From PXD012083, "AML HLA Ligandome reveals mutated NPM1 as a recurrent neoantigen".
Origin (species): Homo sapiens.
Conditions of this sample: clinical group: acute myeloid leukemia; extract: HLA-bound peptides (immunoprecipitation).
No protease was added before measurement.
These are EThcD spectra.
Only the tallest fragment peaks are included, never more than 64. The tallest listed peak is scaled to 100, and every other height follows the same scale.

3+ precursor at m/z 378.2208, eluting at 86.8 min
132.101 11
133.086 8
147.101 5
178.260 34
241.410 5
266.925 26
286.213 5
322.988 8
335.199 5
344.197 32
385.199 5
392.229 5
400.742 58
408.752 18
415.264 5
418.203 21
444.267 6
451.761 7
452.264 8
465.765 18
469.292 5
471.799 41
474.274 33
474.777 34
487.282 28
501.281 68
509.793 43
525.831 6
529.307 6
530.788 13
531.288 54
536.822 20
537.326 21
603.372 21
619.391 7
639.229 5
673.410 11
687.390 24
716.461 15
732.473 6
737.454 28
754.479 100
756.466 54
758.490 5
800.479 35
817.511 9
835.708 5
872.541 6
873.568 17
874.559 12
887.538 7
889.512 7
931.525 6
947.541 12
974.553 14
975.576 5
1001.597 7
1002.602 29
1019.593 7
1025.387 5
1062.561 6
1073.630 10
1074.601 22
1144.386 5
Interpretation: DERLRIFAL
Probability: 99%
Modifications: none
Theoretical neutral mass: 1131.6400 Da
Precursor error: +0.5 ppm
Matched intensity: 47%
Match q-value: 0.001
Protein: Nuclear pore complex protein Nup98-Nup96 (NUP98, P52948)
Location: 1393-1401
Taxon: Homo sapiens
Order not fixed by the main ion series: E2-R3
Fragment annotation:
b8++: 501.28
c6++: 400.74
c4+: 531.29
c8++: 509.79
c6+: 800.48
c7++ 13C: 474.78
c7++: 474.27
c5++: 344.20
z8+H+: 1002.60
c5+: 687.39
c3+: 418.20
z5+: 603.37
b7++: 465.77
z7+H+: 873.57
z6+: 716.46
c7+: 947.54
y1+: 132.10
z8+: 1001.60
y5+: 619.39
y6+: 732.47
b6++: 392.23